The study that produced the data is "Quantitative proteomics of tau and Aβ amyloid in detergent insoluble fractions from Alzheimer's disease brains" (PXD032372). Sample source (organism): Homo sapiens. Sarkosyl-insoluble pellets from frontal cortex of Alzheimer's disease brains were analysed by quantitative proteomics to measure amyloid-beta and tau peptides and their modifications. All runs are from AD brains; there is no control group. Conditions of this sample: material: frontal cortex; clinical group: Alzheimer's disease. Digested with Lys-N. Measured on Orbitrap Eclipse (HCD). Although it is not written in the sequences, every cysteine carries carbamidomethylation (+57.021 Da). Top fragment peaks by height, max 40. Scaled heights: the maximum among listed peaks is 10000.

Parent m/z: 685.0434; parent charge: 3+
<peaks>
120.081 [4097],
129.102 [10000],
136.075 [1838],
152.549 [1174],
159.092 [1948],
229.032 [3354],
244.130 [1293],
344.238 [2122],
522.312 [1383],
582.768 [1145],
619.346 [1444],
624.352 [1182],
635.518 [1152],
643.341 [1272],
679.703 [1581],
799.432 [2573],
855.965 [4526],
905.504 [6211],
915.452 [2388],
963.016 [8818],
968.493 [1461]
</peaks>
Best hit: KDVLVRWLQGSQELPRE (prob. 90%)
Modified residues: none
Precursor mass error: -1.6 ppm
Share of listed intensity explained: 48%
Backbone bonds with an ion: 6 of 16
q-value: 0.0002
Order taken from the database: V5-Q9, G10-Q12, E13-E17
Peak identities:
y5: 643.341
y8: 915.452
y13++: 799.432
y14++: 855.965
y15++: 905.504
y16++: 963.016
b2: 244.130
immonium W: 159.092